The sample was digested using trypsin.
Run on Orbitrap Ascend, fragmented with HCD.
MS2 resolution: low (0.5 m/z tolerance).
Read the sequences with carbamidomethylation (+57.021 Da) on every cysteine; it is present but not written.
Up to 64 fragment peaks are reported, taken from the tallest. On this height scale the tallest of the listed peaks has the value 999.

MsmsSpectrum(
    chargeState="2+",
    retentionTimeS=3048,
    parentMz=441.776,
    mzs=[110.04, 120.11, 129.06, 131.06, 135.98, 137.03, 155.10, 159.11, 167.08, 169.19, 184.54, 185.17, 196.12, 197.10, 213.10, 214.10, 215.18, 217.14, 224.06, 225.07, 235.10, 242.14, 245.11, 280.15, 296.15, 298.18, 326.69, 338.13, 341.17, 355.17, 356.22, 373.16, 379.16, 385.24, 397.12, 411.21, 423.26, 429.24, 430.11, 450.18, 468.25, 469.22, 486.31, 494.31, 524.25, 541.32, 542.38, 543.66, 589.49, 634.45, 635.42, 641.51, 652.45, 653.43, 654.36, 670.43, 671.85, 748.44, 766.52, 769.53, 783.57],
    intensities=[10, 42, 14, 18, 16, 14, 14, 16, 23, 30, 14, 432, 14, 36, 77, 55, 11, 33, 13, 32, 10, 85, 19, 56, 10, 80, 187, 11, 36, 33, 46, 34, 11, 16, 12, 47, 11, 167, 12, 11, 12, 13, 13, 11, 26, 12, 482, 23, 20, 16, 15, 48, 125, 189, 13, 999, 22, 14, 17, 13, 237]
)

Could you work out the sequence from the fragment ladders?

The precursor sits at m/z 441.776 with charge 2+, so the neutral mass is 881.537 Da.

y series read C-terminus first; origin at water plus a proton (19.018):
y(n) 298.18: +279.16 = a gap, not read here
y(n) 429.24: +131.06 = M
y(n) 542.38: +113.14 = L/I
y(n) 670.43: +128.05 = K/Q
y(n) 783.57: +113.14 = L/I
Step from the final y ion to the whole peptide (MH+): 98.97 = V

Start at 1.007 (a proton) and follow the b series from the N-terminus:
b2 213.10: +212.09 = possibly D + P, or L/I + V (order not shown)
b3 341.17: +128.07 = K/Q

Together the steps give VL(K/Q)LM[279.16 Da], with each open stretch written as its mass. Any L could be I.

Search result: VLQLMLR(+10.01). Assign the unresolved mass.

Gap 279.16 -> LR(+10.01) (279.193)
Peptide mass: 881.540 Da (calculated).

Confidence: confident, 99%
Assignments:
670.43	y5
542.38	y4
185.17	y1 or a2
783.57	y6
653.43	y5-NH3
429.24	y3
652.45	y5-H2O
298.18	y2
213.10	b2
280.15	y2-H2O
411.21	y3-H2O
341.17	b3
167.08	y1-H2O
654.36	y5-NH3 13C
430.11	y3 13C